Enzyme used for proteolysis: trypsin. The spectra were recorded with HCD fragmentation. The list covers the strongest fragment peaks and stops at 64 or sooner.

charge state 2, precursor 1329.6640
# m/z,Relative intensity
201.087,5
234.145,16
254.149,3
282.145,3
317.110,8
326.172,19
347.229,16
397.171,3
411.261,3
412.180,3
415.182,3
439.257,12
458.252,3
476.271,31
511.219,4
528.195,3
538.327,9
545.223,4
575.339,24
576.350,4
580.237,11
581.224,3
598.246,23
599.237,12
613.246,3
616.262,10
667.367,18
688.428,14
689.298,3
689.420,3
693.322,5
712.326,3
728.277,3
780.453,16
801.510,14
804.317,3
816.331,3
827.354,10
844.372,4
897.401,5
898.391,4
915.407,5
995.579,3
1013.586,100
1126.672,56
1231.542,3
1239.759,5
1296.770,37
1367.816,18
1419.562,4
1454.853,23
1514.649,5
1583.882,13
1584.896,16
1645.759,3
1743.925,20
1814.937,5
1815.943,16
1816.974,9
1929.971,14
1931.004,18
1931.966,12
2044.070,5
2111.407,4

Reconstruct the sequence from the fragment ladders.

The precursor at m/z 1329.6640 with charge 2+ has a neutral mass of 2657.313 Da.

Stepping through the y ions from the C-terminus, beginning from water plus a proton (19.018):
y2 234.145: +215.127 = a gap that could be K + S
y3 347.229: +113.084 = L/I
y4 476.271: +129.042 = E
y5 575.339: +99.068 = V
y6 688.428: +113.089 = L/I
y7 801.510: +113.082 = L/I
y9 1013.586: +212.076 = a gap that could be D + P
y10 1126.672: +113.086 = L/I
y11 1239.759: +113.087 = L/I
y12 1296.770: +57.011 = G
y13 1367.816: +71.046 = A
y14 1454.853: +87.037 = S
y15 1583.882: +129.029 = E
y16 1743.925: +160.043 = C(+57.02)
y18 1929.971: +186.046 = a gap that could be A + D, or E + G
Taking the last y ion from MH+ leaves 728.35 = residues not identified by this step

b-ion series, N-terminus onward, starting at 1.007 (a proton):
b2 201.087: +200.080 = a gap that could be A + E
b4 415.182: +214.095 = a gap that could be D + V
b6 616.262: +201.080 = a gap that could be N + S
b8 844.372: +228.110 = a gap that could be D + L/I, or E + V, or M + P
b9 915.407: +71.035 = A
b? 1419.562: +504.155 = residues not identified by this step

Between the cleavages of b 616.262 and y 1929.971, by the precursor mass: 113.10 = L/I
Between the cleavages of b 844.372 and y 1929.971, by the precursor mass: 115.01 = D

These steps get as far as [gap 200.080][gap 214.095][gap 201.080]LDAC[Carbamidomethyl]ESAGLL[gap 212.076]LLVEL[gap 215.127], leaving the gaps open. L stands for leucine or isoleucine, which have the same mass.

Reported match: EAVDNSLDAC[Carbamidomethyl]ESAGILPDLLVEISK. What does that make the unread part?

200.080 Da is EA, whose residues add up to 200.080.
214.095 Da is VD, whose residues add up to 214.095.
201.080 Da is NS, whose residues add up to 201.075.
212.076 Da is PD, whose residues add up to 212.080.
215.127 Da is SK, whose residues add up to 215.127.
Peptide mass: 2657.311 Da (calculated).

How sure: near certain
Labelled peaks:
ion	m/z
y2+	234.145
y3+	347.229
y4+	476.271
y5+	575.339
y6+	688.428
y7+	801.510
y9+	1013.586
y10+	1126.672
y11+	1239.759
y12+	1296.770
y13+	1367.816
y14+	1454.853
y15+	1583.882
y16+	1743.925
y17+	1814.937
y18+	1929.971
b2+	201.087
b4+	415.182
b6+	616.262
b8+	844.372
b9+	915.407
b14+	1419.562
b16+	1645.759
y4-H2O+	458.252
y9-H2O+	995.579
b3-H2O+	282.145
b4-H2O+	397.171
b5-H2O+	511.219
b6-H2O+	598.246
b6-NH3+	599.237
b7-NH3+	712.326
b8-NH3+	827.354
b9-H2O+	897.401
b9-NH3+	898.391
b15-H2O+	1514.649
internal DNS	317.110
internal LPD	326.172
internal ILPD	439.257
internal PDLLV	538.327
internal PDLLVE	667.367
y15+ 13C	1584.896